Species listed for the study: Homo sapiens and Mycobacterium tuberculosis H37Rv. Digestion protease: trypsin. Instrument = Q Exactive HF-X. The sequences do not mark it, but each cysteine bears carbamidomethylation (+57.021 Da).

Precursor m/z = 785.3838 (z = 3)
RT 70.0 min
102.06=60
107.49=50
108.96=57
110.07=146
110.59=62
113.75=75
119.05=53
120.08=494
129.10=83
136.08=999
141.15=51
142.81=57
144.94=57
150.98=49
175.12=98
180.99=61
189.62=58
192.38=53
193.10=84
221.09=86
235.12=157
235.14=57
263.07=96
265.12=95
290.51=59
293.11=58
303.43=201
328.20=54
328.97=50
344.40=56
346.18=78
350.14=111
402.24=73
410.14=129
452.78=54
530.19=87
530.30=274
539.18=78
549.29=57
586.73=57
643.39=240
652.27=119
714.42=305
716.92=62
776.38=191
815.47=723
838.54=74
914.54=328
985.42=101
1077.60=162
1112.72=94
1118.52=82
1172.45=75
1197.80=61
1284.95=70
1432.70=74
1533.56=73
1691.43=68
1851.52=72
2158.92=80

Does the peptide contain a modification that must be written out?
Yes, namely oxidation on M1.

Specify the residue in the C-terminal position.
R, arginine.

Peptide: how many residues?
The peptide is 19 residues long.

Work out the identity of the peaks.
y1 +R (175.12); y3 +NL (402.24); y4 +Q (530.30); y5 +L (643.39); y6 +A (714.42); y7 +T (815.47); y8 +V (914.54); y9 +Y (1077.60); b2 +M(ox)D (263.07); b3 +F (410.14); b4 +E (539.18); b5 +L (652.27); b8 +YLG (985.42); internal GY-28 (193.10); internal GY (221.09); internal YE-28 (265.12); internal YE (293.11); internal GYE (350.14); E immonium (102.06); F immonium (120.08); Y immonium (136.08)

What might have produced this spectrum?
M(ox)DFELYLGYEYVTALQNLR
Conf.: near certain, 99%
Could also be: nothing close

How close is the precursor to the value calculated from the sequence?
Calculated m/z: 785.3840; error: -0.2 ppm.

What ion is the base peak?
m/z 136.08 is labelled Y immonium, which refers to the immonium ion of tyrosine.

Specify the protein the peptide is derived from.
Serotransferrin (TF, Q29443, Bos taurus), residues 332 to 350.